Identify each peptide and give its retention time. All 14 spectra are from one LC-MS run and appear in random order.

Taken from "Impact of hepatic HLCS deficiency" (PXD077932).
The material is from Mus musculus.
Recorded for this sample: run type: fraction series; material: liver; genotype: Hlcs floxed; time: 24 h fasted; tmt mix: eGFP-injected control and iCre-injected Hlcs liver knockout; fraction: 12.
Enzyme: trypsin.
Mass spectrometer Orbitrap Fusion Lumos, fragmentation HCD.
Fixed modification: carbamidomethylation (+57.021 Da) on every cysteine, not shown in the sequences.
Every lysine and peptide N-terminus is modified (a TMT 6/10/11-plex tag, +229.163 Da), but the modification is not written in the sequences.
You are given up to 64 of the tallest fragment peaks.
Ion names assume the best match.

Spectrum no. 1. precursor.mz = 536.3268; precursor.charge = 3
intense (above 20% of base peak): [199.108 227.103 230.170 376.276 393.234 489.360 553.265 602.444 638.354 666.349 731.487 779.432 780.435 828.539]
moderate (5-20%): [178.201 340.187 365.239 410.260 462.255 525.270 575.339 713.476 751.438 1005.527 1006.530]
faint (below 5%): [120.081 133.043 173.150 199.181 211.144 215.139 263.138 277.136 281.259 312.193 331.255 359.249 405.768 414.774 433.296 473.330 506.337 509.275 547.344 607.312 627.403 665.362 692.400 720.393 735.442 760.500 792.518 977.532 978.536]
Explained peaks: 133.043 imm C(cam); 199.108 PE-CO internal; 211.144 LP internal; 227.103 PE internal; 230.170 intact tag; 340.187 LPE internal; 359.249 y1-NH3+; 365.239 a1+; 376.276 y1+; 393.234 b1+; 405.768 y5-H2O++; 414.774 y5++; 489.360 y2+; 525.270 a2+; 553.265 b2+; 602.444 y3+; 638.354 a3+; 666.349 b3+; 713.476 y4-H2O+; 731.487 y4+; 751.438 a4+; 779.432 b4+; 780.435 b4+ isotope; 828.539 y5+; 977.532 a6+; 1005.527 b6+
Rank 1: YCLLPEILK, 99%
Elution time: 70.8 minutes

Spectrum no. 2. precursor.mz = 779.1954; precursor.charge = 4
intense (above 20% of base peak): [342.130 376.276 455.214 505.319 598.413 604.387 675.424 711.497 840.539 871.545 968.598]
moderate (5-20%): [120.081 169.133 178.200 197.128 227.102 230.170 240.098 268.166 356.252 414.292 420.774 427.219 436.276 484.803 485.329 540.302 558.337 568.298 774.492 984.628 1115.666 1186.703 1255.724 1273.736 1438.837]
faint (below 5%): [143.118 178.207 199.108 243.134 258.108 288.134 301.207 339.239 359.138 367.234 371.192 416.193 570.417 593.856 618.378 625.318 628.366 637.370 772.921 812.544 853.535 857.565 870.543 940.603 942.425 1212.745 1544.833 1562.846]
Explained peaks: 120.081 imm F; 169.133 PV-CO internal; 197.128 PV internal; 199.108 PE-CO internal; 227.102 PE internal; 230.170 intact tag; 240.098 EQ-H2O internal; 243.134 LE internal; 258.108 EQ internal; 268.166 GIP internal; 301.207 b1+; 342.130 PED internal; 367.234 PVAV internal; 371.192 LEQ internal; 376.276 y1+; 414.292 b2+; 436.276 y6++; 455.214 IPED internal; 485.329 b3+; 505.319 y2+; 568.298 PEDII internal; 570.417 a4+; 598.413 b4+; 604.387 y3+; 675.424 y4+; 711.497 b5+; 774.492 y5+; 812.544 a6+; 840.539 b6+; 853.535 y6-H2O+; 871.545 y6+; 940.603 a7+; 968.598 b7+; 984.628 y7+; 1115.666 b8+; 1186.703 b9+; 1212.745 y9+; 1255.724 b10-H2O+; 1273.736 b10+; 1438.837 y11+; 1544.833 b13-H2O+; 1562.846 b13+
Rank 1: AIALLEQFASMTGIPEDIIPVAVEK, 99%
Elution time: 82.0 minutes

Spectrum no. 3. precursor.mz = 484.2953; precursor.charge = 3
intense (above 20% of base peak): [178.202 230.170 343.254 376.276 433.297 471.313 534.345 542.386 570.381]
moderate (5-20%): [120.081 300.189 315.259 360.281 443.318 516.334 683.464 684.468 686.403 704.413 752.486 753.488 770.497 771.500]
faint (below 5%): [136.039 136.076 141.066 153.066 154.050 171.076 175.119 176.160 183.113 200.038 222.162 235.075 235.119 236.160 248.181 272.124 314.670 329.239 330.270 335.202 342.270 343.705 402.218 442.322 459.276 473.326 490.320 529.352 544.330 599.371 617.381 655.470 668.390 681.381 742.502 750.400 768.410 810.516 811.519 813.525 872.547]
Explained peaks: 230.170 intact tag; 235.075 SM(+15.99) internal; 300.189 VLS internal; 315.259 a1+; 343.254 b1+; 376.276 y1+; 433.297 y2+; 443.318 a2+; 471.313 b2+; 516.334 y3-H2O+; 534.345 y3+; 542.386 a3+; 570.381 b3+; 617.381 y4-CH4SO+; 655.470 a4+; 681.381 y4+; 683.464 b4+; 704.413 y5-CH4SO+; 742.502 a5+; 750.400 y5-H2O+; 752.486 b5-H2O+; 768.410 y5+; 770.497 b5+
Rank 1: IQVLSM(+15.99)TGK, 99%
Elution time: 53.6 minutes

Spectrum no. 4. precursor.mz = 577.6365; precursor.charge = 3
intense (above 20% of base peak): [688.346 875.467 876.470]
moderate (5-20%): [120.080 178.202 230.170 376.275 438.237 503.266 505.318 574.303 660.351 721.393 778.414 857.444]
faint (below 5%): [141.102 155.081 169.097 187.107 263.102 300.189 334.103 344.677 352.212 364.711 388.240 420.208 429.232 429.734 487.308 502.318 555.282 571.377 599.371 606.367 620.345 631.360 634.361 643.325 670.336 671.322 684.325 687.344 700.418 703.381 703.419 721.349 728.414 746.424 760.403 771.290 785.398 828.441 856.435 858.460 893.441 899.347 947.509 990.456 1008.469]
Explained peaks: 141.102 PA-CO internal; 155.081 PG internal; 169.097 PA internal; 230.170 intact tag; 388.240 b2+; 429.232 y6-H2O++; 438.237 y6++; 487.308 KE internal; 502.318 GSK internal; 503.266 b3+; 574.303 b4+; 599.371 PGSK internal; 631.360 GSKE internal; 634.361 y3+; 660.351 a5+; 670.336 b5-H2O+; 671.322 b5-NH3+; 688.346 b5+; 703.381 y4-H2O+; 721.393 y4+; 728.414 PGSKE internal; 760.403 y5-H2O+; 778.414 y5+; 785.398 b6+; 828.441 a7+; 856.435 b7+; 875.467 y6+; 876.470 y6+ isotope
Rank 1: GTDANPAPGSKEE, 95%
Elution time: 26.6 minutes

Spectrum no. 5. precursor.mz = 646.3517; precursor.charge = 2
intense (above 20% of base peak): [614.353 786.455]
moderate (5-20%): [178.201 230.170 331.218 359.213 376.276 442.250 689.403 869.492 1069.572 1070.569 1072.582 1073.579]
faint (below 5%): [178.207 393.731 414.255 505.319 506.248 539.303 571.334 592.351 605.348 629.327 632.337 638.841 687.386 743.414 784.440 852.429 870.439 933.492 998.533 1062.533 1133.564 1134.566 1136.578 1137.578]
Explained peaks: 230.170 intact tag; 331.218 a1+; 359.213 b1+; 376.276 y1+; 393.731 y5++; 442.250 b2-CH4SO+; 505.319 y2+; 506.248 b2+; 539.303 b3-CH4SO+; 592.351 y3+; 614.353 precursor-CH4SO++; 689.403 y4+; 786.455 y5+; 852.429 b6-CH4SO+; 869.492 y6-CH4SO+; 933.492 y6+
Rank 1: EM(+15.99)PPSEK, 99%
Elution time: 25.5 minutes

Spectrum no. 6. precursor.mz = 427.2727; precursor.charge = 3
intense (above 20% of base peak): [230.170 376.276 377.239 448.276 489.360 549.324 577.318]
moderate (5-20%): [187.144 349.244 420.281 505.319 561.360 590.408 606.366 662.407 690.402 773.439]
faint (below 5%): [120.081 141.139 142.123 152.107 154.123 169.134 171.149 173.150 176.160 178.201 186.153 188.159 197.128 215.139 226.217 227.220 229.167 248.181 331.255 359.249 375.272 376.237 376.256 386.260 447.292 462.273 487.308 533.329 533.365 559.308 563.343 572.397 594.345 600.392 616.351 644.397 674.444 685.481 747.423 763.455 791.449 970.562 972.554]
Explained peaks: 120.081 imm F; 187.144 LT-CO internal; 197.128 LT-H2O internal; 215.139 LT internal; 230.170 intact tag; 349.244 a1+; 359.249 y1-NH3+; 376.276 y1+; 377.239 b1+; 420.281 a2+; 448.276 b2+; 489.360 y2+; 549.324 a3+; 559.308 b3-H2O+; 572.397 y3-H2O+; 577.318 b3+; 590.408 y3+; 662.407 a4+; 685.481 y4-H2O+; 690.402 b4+; 763.455 a5+; 773.439 b5-H2O+; 791.449 b5+
Rank 1: FAELTLK, 99%
Elution time: 62.6 minutes

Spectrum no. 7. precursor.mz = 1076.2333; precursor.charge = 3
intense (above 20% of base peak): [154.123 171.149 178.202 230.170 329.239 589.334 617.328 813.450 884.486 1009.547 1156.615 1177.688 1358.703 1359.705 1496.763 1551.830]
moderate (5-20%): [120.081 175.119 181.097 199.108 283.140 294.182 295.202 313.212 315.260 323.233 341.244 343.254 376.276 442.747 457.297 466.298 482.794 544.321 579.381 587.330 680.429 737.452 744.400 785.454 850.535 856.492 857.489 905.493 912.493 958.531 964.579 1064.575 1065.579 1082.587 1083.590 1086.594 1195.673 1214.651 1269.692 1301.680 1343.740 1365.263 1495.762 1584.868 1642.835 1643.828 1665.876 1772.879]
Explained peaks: 120.081 imm F; 175.119 y1+; 230.170 intact tag; 315.260 a1+; 343.254 b1+; 457.297 b2+; 544.321 y4+; 589.334 a3+; 617.328 b3+; 744.400 y6+; 785.454 a5+; 813.450 b5+; 856.492 a6+; 857.489 y7+; 884.486 b6+; 958.531 y8+; 1064.575 b8-H2O+; 1065.579 b8-H2O+ isotope; 1082.587 b8+; 1083.590 b8+ isotope; 1086.594 y9+; 1195.673 b9+; 1214.651 y10+; 1301.680 y11+; 1358.703 y12+; 1359.705 y12+ isotope; 1495.762 y13+; 1496.763 y13+ isotope; 1584.868 b12+; 1642.835 y14+; 1643.828 y14+ isotope
Rank 1: LNCPVAPTLFLEFHGSQQTLAEQLQR, 99%
Elution time: 70.5 minutes

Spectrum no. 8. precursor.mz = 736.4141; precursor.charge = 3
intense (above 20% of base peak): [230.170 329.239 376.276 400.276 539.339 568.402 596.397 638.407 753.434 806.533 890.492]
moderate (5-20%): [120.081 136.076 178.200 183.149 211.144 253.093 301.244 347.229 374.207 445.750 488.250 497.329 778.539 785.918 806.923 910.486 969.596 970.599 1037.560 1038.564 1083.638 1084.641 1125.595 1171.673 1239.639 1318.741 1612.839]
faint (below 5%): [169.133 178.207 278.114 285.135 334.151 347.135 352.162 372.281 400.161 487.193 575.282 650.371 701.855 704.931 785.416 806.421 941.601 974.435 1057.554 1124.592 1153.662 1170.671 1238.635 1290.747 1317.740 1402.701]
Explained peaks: 120.081 imm F; 136.076 imm Y; 183.149 PL-CO internal; 211.144 PL internal; 230.170 intact tag; 253.093 HD internal; 278.114 YN internal; 285.135 FH internal; 301.244 a1+; 329.239 b1+; 352.162 HDV internal; 372.281 a2+; 374.207 PLY internal; 376.276 y1+; 400.161 FHD internal; 400.276 b2+; 445.750 y5++; 487.193 SFHD internal; 488.250 PLYN internal; 497.329 b3+; 539.339 y2+; 568.402 a4+; 575.282 PLYNS internal; 596.397 b4+; 638.407 y3+; 753.434 y4+; 778.539 a6+; 785.416 b12++; 806.421 y11++; 806.533 b6+; 890.492 y5+; 941.601 a7+; 969.596 b7+; 1037.560 y6+; 1038.564 y6+ isotope; 1083.638 b8+; 1084.641 b8+ isotope; 1124.592 y7+; 1125.595 y7+ isotope; 1170.671 b9+; 1171.673 b9+ isotope; 1238.635 y8+; 1239.639 y8+ isotope; 1317.740 b10+; 1318.741 b10+ isotope
Rank 1: VAPVPLYNSFHDVYK, 99%
Elution time: 63.0 minutes

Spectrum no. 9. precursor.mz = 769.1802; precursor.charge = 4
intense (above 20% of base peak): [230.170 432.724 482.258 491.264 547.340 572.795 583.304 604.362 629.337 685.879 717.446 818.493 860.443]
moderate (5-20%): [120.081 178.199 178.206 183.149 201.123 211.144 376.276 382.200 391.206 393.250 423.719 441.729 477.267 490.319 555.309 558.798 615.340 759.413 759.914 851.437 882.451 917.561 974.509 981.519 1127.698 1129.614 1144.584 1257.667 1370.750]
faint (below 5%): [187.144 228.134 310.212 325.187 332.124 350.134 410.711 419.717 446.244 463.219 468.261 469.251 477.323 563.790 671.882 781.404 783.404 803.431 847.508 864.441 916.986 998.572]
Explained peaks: 120.081 imm F; 183.149 PL-CO internal; 201.123 TV internal; 211.144 PL internal; 228.134 LN internal; 230.170 intact tag; 310.212 PLV internal; 325.187 LNP internal; 332.124 FSD-H2O internal; 350.134 FSD internal; 376.276 y1+; 382.200 b5-H2O++; 391.206 b5++; 432.724 b6-H2O++; 441.729 b6++; 446.244 b2+; 463.219 LFSD internal; 482.258 b7-H2O++; 490.319 y2+; 491.264 b7++; 547.340 y3+; 555.309 a3+; 563.790 b8-H2O++; 572.795 b8++; 583.304 b3+; 604.362 y4+; 629.337 b9++; 685.879 b10++; 717.446 y5+; 759.413 b11++; 759.914 b11++ isotope; 781.404 b5+; 818.493 y6+; 851.437 b13-H2O++; 860.443 b13++; 864.441 b6-H2O+; 882.451 b6+; 916.986 b14++; 917.561 y7+; 981.519 b7+; 1127.698 y9+; 1144.584 b8+; 1257.667 b9+; 1370.750 b10+
Rank 1: ESHPTTVYLLFSDLNPLVTLGGNK, 99%
Elution time: 79.8 minutes

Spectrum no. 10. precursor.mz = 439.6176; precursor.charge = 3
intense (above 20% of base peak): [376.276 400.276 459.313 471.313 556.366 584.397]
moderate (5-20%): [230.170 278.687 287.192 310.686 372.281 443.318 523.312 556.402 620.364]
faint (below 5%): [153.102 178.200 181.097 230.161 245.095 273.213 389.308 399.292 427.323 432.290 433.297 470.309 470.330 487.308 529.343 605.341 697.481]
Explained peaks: 230.170 intact tag; 245.095 PM(+15.99) internal; 278.687 y3-CH4SO++; 287.192 b1+; 310.686 y3++; 372.281 a2+; 376.276 y1+; 400.276 b2+; 443.318 a3+; 459.313 y2-CH4SO+; 471.313 b3+; 523.312 y2+; 556.366 y3-CH4SO+; 556.402 a4+; 584.397 b4+; 620.364 y3+; 697.481 b5+
Rank 1: GIAIIPM(+15.99)K, 99%
Elution time: 57.3 minutes

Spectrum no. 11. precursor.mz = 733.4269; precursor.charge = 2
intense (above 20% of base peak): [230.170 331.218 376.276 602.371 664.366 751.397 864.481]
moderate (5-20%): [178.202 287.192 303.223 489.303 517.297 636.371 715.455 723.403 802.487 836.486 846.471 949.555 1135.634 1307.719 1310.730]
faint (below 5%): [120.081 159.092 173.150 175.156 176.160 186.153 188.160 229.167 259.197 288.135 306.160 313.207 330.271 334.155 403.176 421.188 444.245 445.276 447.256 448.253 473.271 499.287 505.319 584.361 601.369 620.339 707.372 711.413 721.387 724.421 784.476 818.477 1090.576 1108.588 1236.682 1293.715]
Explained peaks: 120.081 imm F; 159.092 imm W; 230.170 intact tag; 303.223 a1+; 306.160 WF-CO internal; 331.218 b1+; 334.155 WF internal; 376.276 y1+; 403.176 WFS-H2O internal; 421.188 WFS internal; 489.303 a2+; 499.287 b2-H2O+; 505.319 y2+; 517.297 b2+; 584.361 y3-H2O+; 602.371 y3+; 636.371 a3+; 664.366 b3+; 715.455 y4+; 723.403 a4+; 724.421 precursor-H2O++; 751.397 b4+; 784.476 y5-H2O+; 802.487 y5+; 836.486 a5+; 846.471 b5-H2O+; 864.481 b5+; 949.555 y6+; 1090.576 b7+; 1135.634 y7+
Rank 1: TWFSIPEK, 99%
Elution time: 66.0 minutes

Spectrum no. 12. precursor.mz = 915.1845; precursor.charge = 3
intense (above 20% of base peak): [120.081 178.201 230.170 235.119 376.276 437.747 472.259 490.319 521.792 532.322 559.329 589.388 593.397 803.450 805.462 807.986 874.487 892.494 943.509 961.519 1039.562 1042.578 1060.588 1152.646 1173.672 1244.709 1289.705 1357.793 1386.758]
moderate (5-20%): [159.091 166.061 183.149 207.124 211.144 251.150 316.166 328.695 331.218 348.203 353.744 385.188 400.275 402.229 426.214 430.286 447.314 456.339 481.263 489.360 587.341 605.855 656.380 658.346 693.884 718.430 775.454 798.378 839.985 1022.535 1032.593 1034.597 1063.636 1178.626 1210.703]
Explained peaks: 120.081 imm F; 183.149 LP-CO internal; 207.124 PH-CO internal; 211.144 LP internal; 230.170 intact tag; 235.119 PH internal; 251.150 HL internal; 316.166 PFA internal; 331.218 b1+; 348.203 LPH internal; 376.276 y1+; 430.286 b2+; 437.747 y6-H2O++; 490.319 y2+; 559.329 b3+; 589.388 y3+; 656.380 b4+; 693.884 y10++; 718.430 y4+; 775.454 a5+; 803.450 b5+; 805.462 y5+; 874.487 b6+; 892.494 y6+; 943.509 b7-H2O+; 961.519 b7+; 1022.535 y7-NH3+; 1032.593 a8+; 1039.562 y7+; 1042.578 b8-H2O+; 1060.588 b8+; 1152.646 y8+; 1173.672 b9+; 1244.709 b10+; 1289.705 y9+; 1357.793 b11+; 1386.758 y10+
Rank 1: TVEPFASVIALPHLFSSEVNK, 99%
Elution time: 75.7 minutes

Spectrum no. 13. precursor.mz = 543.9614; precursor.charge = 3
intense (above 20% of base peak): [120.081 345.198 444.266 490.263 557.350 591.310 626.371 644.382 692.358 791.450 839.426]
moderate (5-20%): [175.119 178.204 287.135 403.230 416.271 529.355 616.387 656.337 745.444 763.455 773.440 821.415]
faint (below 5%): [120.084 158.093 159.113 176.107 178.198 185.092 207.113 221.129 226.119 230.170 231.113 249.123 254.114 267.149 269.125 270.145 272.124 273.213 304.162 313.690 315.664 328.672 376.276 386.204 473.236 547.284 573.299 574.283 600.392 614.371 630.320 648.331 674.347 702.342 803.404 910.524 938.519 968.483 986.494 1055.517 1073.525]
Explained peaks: 120.081 imm F; 158.093 y1-NH3+; 175.119 y1+; 221.129 FT-CO internal; 230.170 intact tag; 231.113 FT-H2O internal; 249.123 FT internal; 287.135 y2-NH3+; 304.162 y2+; 345.198 b1+; 386.204 y3-NH3+; 403.230 y3+; 416.271 a2+; 444.266 b2+; 473.236 y4-NH3+; 490.263 y4+; 529.355 a3+; 557.350 b3+; 573.299 y5-H2O+; 574.283 y5-NH3+; 591.310 y5+; 616.387 a4+; 626.371 b4-H2O+; 644.382 b4+; 674.347 y6-H2O+; 692.358 y6+; 763.455 a5+; 773.440 b5-H2O+; 791.450 b5+; 821.415 y7-H2O+; 839.426 y7+; 910.524 a6+; 938.519 b6+; 968.483 y8-H2O+; 986.494 y8+; 1055.517 y9-H2O+; 1073.525 y9+
Rank 1: DVISFFTTSVER, 99%
Elution time: 71.8 minutes

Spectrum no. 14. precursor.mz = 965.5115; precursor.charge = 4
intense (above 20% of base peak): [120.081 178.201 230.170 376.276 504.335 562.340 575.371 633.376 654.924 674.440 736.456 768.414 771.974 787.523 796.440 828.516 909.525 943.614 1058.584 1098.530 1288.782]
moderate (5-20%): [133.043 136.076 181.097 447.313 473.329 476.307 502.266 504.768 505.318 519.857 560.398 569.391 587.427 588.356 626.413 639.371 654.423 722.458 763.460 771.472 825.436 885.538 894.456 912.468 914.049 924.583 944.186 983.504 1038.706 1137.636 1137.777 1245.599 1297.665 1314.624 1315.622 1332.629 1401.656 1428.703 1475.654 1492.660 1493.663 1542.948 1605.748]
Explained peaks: 133.043 imm C(cam); 136.076 imm Y; 230.170 intact tag; 376.276 y1+; 505.318 y2+; 519.857 b6++; 562.340 y3+; 569.391 b7++; 587.427 b1+; 626.413 b8++; 633.376 y4+; 654.924 b9++; 736.456 b10++; 763.460 b11-NH3++; 771.974 b11++; 796.440 y5+; 828.516 b12++; 885.538 b14++; 909.525 y6+; 914.049 b15++; 1038.706 b6+; 1058.584 b17++; 1137.636 y8+; 1137.777 b7+; 1297.665 y9+; 1428.703 y10+; 1542.948 b11+
Rank 1: KPVIAAVNGYALGGGCELAMMCDIIYAGEK, 99%
Elution time: 77.2 minutes